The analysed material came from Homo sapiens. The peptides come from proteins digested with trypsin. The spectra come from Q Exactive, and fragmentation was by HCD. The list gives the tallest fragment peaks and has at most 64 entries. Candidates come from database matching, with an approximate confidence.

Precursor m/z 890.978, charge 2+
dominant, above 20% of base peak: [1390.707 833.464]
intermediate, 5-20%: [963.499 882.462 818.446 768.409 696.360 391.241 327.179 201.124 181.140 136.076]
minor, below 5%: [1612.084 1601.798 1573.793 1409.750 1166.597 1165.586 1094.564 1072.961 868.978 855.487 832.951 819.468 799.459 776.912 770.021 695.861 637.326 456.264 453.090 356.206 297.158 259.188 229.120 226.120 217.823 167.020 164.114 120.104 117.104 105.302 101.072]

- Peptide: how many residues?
  Number of residues: 15.

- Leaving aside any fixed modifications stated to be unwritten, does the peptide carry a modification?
  Yes, the peptide has a heavy SILAC label on R3 and a heavy SILAC label on R15.

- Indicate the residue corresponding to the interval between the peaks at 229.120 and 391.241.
  Gap 162.121: arginine (R) with a heavy SILAC label, residue mass 162.121.

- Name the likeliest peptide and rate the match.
  DIR[+6.0201]PGAAFEPTYIYR[+6.0201] (0.99)

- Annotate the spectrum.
  * 136.076 = imm. Y
* 164.114 = y1-NH3
* 181.140 = y1
* 201.124 = a2
* 226.120 = int. PGA
* 229.120 = b2
* 297.158 = int. PGAA
* 327.179 = y2-NH3
* 391.241 = b3
* 695.861 = y12^2+
* 696.360 = y12^2+ isotope
* 768.409 = y13-NH3^2+
* 776.912 = y13^2+
* 818.446 = y6
* 833.464 = y14^2+
* 882.462 = prec-NH3^2+
* 963.499 = b9
* 1094.564 = y8
* 1165.586 = y9
* 1166.597 = y9 isotope
* 1390.707 = y12

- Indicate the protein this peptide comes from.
  Ubiquitin carboxyl-terminal hydrolase 10 (USP10, Q14694), residues 492 to 506.

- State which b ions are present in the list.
  b2, b3 and b9.

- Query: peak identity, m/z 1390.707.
  The annotation at m/z 1390.707 is y12, which stands for the last 12 residues (PGAAFEPTYIYR), charge 1+.